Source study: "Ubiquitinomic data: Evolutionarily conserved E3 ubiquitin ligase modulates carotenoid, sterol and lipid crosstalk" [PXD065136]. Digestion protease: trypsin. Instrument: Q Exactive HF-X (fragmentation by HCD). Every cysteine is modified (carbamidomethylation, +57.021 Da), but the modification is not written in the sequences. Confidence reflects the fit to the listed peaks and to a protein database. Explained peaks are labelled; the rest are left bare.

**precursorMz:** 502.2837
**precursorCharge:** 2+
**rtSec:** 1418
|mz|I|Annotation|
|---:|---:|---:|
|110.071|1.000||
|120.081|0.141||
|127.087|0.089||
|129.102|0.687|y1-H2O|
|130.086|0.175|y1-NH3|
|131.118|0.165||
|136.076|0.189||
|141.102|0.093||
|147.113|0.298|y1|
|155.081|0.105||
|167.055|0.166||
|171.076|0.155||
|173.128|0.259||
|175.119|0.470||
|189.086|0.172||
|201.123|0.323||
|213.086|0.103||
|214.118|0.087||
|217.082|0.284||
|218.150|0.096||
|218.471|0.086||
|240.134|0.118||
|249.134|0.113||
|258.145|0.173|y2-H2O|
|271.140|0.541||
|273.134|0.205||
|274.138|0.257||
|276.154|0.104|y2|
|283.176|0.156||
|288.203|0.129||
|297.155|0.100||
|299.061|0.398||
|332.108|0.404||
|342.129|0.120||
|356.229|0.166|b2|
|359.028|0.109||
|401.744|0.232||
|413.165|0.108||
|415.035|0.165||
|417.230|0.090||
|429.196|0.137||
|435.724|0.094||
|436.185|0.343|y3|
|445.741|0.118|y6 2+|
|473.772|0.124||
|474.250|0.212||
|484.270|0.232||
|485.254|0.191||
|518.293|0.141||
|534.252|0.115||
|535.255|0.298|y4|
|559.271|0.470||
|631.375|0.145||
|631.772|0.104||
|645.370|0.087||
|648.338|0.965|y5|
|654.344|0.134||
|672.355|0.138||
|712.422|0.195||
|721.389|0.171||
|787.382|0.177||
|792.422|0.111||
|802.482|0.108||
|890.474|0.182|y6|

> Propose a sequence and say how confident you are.
LK(+114.04)LVCEK [very high]
Probably co-isolated: TDDLPDEAK (2+, m/z 502.23): b2 217.082, y2 218.150, b3 332.108, y5 559.271, y6 672.355, y7 787.382